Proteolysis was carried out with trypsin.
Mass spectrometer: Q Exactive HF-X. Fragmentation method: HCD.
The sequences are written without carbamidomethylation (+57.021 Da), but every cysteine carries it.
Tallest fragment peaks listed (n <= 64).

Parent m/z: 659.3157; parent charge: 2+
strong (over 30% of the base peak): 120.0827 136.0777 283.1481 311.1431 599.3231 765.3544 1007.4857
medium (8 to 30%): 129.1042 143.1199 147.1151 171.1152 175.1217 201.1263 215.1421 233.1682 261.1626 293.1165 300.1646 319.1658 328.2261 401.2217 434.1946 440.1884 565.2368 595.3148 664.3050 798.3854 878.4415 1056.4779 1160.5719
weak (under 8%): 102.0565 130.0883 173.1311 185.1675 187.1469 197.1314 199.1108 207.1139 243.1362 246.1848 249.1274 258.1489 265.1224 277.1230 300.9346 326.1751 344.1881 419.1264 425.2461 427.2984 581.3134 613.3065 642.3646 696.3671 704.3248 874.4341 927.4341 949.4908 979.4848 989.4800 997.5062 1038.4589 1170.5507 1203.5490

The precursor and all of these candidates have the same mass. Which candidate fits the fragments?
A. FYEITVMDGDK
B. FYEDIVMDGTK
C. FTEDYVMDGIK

Select A (FYEITVMDGDK). In terms of matched b and y ions, the counts are 12 for A, 6 for B and 3 for C.

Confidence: 0.99
Peaks accounted for: imm E = 102.0565 | imm F = 120.0827 | y1-H2O = 129.1042 | y1-NH3 = 130.0883 | imm Y = 136.0777 | y1 = 147.1151 | internal TV-CO = 173.1311 | internal IT-CO = 187.1469 | internal IT-H2O = 197.1314 | internal TV = 201.1263 | internal IT = 215.1421 | internal EI = 243.1362 | internal YE-CO = 265.1224 | a2 = 283.1481 | internal YE = 293.1165 | b2 = 311.1431 | y3 = 319.1658 | internal EIT-H2O = 326.1751 | internal EIT = 344.1881 | internal MDGD = 419.1264 | y4 = 434.1946 | b3 = 440.1884 | y5 = 565.2368 | y6 = 664.3050 | y7 = 765.3544 | y8 = 878.4415 | y9-H2O = 989.4800 | y9 = 1007.4857 | b9 = 1056.4779 | y10 = 1170.5507